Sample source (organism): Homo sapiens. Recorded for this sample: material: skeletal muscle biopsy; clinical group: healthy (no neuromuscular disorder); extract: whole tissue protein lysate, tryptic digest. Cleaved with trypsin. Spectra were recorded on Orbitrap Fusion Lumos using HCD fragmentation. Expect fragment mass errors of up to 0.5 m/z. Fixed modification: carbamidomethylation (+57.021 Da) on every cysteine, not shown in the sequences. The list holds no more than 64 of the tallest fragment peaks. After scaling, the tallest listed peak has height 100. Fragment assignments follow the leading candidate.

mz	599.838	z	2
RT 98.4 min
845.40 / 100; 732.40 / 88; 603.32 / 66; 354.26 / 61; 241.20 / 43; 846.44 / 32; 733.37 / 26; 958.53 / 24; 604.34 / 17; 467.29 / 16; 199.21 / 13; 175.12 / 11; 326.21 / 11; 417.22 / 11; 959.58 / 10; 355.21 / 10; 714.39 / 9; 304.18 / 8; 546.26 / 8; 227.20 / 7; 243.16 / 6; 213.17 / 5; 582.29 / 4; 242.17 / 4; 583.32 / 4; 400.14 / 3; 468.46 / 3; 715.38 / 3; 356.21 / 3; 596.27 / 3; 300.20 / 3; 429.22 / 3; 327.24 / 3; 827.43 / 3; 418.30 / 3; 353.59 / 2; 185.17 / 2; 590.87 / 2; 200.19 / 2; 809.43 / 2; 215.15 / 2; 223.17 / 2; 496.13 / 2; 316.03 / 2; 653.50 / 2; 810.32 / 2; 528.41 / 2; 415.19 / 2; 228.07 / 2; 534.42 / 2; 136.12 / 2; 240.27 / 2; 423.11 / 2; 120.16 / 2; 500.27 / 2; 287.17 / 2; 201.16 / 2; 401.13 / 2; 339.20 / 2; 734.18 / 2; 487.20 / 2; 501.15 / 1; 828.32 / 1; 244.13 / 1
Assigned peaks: 175.12 [y1], 213.17 [a2], 241.20 [b2], 304.18 [y2], 326.21 [a3], 354.26 [b3], 355.21 [b3 isotope], 400.14 [y3-NH3], 417.22 [y3], 418.30 [y3 isotope], 467.29 [b4], 468.46 [b4 isotope], 546.26 [y4], 590.87 [p-H2O++], 596.27 [b5], 603.32 [y5], 604.34 [y5 isotope], 714.39 [y6-H2O], 732.40 [y6], 733.37 [y6 isotope], 827.43 [y7-H2O], 845.40 [y7], 846.44 [y7 isotope], 958.53 [y8], 959.58 [y8 isotope]
Call: (+27.99)-LVILEGELER 0.90
Mods: formylation on the N-terminus | Share of listed intensity explained: 85% | Bond coverage: 8 of 9 | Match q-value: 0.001 | Precursor neutral mass: 1197.661 Da | Order taken from the database: L1-V2